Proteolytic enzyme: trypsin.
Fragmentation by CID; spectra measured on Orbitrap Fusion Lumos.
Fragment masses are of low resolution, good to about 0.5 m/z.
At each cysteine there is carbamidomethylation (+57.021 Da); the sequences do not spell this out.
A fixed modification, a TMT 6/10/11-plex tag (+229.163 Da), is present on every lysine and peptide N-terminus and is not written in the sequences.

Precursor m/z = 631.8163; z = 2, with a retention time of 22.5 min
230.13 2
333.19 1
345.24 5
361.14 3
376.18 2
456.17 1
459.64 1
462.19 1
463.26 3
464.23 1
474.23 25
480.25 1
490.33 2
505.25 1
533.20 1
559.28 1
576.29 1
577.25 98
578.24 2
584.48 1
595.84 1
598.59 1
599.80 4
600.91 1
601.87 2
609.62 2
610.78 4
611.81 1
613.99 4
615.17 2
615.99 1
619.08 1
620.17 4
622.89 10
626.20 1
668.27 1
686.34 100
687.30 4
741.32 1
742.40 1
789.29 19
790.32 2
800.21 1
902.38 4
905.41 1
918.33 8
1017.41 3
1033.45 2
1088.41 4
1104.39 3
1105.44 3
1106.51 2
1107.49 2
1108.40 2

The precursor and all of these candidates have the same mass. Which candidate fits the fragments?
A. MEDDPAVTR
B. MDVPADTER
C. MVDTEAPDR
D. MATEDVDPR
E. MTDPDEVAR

Answer: E (MTDPDEVAR).

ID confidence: 99%
Fragment ions:
- y3+, 345.24
- y4+, 474.23
- y6+, 686.34
- y8+, 902.38
- b1+, 361.14
- b3+, 577.25
- b5+, 789.29
- b6+, 918.33
- b7+, 1017.41
- b8+, 1088.41
- precursor-H2O++, 622.89
- b3+ M+1, 578.24
- y6+ M+1, 687.30
- b5+ M+1, 790.32